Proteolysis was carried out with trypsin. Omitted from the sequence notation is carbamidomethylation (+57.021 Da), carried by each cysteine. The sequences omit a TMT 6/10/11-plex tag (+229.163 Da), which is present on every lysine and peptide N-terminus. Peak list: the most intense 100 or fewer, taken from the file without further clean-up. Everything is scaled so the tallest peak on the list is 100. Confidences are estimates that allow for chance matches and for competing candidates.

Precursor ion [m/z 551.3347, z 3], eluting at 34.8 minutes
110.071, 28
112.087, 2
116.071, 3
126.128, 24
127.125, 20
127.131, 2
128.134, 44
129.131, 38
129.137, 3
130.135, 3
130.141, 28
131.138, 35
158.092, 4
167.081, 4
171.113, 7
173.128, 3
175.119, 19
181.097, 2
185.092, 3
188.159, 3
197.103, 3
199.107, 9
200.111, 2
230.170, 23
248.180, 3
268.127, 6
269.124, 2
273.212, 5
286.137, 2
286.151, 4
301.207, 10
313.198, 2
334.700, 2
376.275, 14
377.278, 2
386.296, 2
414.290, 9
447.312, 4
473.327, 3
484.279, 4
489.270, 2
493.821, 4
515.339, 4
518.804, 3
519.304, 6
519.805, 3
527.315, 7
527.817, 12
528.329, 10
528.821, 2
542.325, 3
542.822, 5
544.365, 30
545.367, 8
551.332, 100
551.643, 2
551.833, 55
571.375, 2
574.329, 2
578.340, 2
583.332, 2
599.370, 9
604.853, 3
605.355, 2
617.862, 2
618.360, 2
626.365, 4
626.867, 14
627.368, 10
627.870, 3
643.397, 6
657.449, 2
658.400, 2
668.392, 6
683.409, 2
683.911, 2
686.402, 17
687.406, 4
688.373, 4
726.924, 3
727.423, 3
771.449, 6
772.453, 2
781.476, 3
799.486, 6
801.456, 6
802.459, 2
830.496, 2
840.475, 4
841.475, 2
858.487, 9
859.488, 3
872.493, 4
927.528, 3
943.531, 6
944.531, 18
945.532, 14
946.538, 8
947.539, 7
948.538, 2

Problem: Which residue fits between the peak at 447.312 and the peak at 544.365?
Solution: Subtraction gives 97.053, which matches the residue mass of proline (P) (97.053).

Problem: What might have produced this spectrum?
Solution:
- LATQQSHIPAK: confident, 99%

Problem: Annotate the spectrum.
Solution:
prec+++: 551.332
reporter: 128.134
reporter: 129.131
reporter: 131.138
y3: 544.365
reporter: 130.141
imm H: 110.071
reporter: 126.128
cleaved tag: 230.170
reporter: 127.125
y1: 376.275
b6: 858.487
b2: 414.290
y3 isotope: 545.367
b5: 771.449
b4: 643.397
b4-NH3: 626.365
b6-H2O: 840.475
y2: 447.312
b3: 515.339
b6 isotope: 859.488
reporter: 129.137
reporter: 130.135
y1 isotope: 377.278
a2: 386.296
y4: 657.449
b5 isotope: 772.453
reporter: 127.131
b7-H2O++: 489.270
b6-H2O isotope: 841.475
a6: 830.496

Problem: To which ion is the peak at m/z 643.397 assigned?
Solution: The peak at m/z 643.397 is b4: the first 4 residues (LATQ), charge 1+.

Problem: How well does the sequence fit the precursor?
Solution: Error in ppm: 0.0 (calculated m/z 551.3347).

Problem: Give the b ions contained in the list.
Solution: b2, b3, b4, b5 and b6.